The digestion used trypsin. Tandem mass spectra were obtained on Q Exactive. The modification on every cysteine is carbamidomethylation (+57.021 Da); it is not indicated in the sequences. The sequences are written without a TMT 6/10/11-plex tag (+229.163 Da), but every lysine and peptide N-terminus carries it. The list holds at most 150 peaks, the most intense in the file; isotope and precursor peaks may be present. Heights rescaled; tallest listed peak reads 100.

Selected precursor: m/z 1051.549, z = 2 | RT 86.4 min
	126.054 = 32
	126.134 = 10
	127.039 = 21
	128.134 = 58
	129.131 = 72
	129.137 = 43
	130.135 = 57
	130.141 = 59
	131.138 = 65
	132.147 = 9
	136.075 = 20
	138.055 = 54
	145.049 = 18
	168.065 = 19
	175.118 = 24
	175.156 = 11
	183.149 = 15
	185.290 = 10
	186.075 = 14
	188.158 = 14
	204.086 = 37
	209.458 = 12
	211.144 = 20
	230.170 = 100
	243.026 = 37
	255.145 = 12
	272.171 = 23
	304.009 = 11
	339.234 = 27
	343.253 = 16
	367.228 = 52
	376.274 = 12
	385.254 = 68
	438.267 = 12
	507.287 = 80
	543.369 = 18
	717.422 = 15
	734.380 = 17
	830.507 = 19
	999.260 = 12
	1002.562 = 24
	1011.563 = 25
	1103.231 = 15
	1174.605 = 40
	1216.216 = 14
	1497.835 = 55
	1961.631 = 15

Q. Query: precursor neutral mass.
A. Neutral mass = 2 × (m/z − 1.00728) = 2101.083 Da.

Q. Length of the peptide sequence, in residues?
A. The peptide is 16 residues long.

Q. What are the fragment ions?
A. 175.118 y1+ +R, 272.171 y2+ +P, 385.254 y3+ +I, 734.380 y6+ +FSD, 1174.605 y10+, 1497.835 y13+ +PIL, 367.228 b1+ +H, 438.267 b2+ +A, 255.145 y2-NH3+, 507.287 b3-H3PO4+, 717.422 b5-H3PO4+, 830.507 b6-H3PO4+, 339.234 a1+, 1002.562 prec-H3PO4++, 183.149 internal-PI-CO, 211.144 internal-PI, 230.170 cleaved tag, 126.134 reporter, 128.134 reporter, 129.131 reporter, 129.137 reporter, 130.135 reporter, 130.141 reporter, 131.138 reporter

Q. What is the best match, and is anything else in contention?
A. HAS[Phospho]PILPITEFSDIPR
Assignment confidence: 99%